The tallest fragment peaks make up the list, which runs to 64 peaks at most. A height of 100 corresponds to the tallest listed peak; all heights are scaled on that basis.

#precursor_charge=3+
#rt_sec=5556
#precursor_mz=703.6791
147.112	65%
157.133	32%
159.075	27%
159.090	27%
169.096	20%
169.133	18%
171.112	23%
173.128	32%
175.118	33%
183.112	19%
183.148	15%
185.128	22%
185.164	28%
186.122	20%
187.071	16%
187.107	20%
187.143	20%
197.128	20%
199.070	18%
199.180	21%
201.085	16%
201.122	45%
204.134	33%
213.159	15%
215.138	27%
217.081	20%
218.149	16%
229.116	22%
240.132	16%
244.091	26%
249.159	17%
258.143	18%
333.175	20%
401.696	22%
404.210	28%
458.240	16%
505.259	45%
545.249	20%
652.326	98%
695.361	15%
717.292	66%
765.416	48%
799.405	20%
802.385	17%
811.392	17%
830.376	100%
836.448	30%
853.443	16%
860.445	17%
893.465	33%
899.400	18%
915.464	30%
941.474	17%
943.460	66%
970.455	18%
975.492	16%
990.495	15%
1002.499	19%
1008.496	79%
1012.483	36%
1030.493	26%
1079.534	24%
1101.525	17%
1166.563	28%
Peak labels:
- y1, 147.11
- int(AI-CO), 157.13
- int(SA), 159.08
- int(LS-CO), 173.13
- int(LS-H2O), 183.11
- int(AI), 185.13
- y2-H2O, 186.12
- int(AN[+0.9840]), 187.07
- y2-NH3, 187.11
- int(AQ[+0.9840]), 201.09
- int(LS), 201.12
- y2, 204.13
- int(DL), 229.12
- int(AN[+0.9840]G), 244.09
- y3, 333.18
- y4, 404.21
- y5, 505.26
- b5, 545.25
- y6, 652.33
- b7, 717.29
- y7, 765.42
- a8, 802.39
- b8, 830.38
- y8, 836.45
- y9, 893.47
- a9, 915.46
- b9, 943.46
- y10-H2O, 990.50
- a10, 1002.50
- y10, 1008.50
- b10-H2O, 1012.48
- b10, 1030.49
- y11, 1079.53
- b11, 1101.53
- y12, 1166.56
Top candidate: AGMERGDLLSAN[+0.9840]GAIFTAQ[+0.9840]GK
Probability: 0.99
Formula: C89H145N25O32S; Calculated mass: 2108.0208 Da; Error: -2.5 ppm; Matched intensity: 69%; Bond coverage: 15 of 20; Order taken from the database: A1-R5, G6-D7

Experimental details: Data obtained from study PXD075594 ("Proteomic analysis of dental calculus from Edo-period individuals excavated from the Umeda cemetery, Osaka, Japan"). Recorded for this sample: organism: Homo sapiens; material: dental calculus (archaeological). The digesting enzyme was trypsin. The fragmentation method was HCD, and the measurements were made on Q Exactive Plus.